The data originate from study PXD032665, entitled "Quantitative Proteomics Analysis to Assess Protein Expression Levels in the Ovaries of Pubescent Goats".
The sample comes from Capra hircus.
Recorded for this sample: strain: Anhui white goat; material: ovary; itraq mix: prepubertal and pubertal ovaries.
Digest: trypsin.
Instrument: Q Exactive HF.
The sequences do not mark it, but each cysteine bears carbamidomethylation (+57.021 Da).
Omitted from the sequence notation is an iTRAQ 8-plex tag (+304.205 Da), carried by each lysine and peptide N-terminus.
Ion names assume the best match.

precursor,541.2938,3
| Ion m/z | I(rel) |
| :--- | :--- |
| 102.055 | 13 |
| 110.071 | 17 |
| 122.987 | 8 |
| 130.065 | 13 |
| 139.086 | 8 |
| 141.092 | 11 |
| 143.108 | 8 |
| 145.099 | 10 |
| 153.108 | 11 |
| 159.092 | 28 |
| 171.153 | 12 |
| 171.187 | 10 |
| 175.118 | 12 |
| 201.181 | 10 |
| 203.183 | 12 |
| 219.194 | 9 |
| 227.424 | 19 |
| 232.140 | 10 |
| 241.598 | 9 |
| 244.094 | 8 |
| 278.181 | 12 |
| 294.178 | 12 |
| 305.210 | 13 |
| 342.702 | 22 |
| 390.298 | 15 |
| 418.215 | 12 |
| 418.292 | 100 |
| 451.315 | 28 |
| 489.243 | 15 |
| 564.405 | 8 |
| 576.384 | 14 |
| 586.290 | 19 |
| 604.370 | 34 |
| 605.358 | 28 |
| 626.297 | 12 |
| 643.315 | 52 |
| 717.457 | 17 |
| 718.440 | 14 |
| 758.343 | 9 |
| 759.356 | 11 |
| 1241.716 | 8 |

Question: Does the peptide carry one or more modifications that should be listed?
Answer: No, none to report.

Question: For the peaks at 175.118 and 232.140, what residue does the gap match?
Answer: Gap: 57.022 | Match: glycine (G) | Residue mass: 57.021

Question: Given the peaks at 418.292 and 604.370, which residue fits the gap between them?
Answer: The difference is 186.078, which corresponds to tryptophan (W), residue mass 186.079.

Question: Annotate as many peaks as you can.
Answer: immonium E 102.06, immonium W 159.09, y1 175.12, y2 232.14, int GEG 244.09, intact tag 305.21, a1 390.30, b1 418.29, y5 489.24, a2 576.38, y6 586.29, b2 604.37, y7-NH3 626.30, y7 643.32, b3 717.46, y8 758.34

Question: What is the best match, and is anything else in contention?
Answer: IWIFDGPAGEGR
Probability: 99%
Could also be: none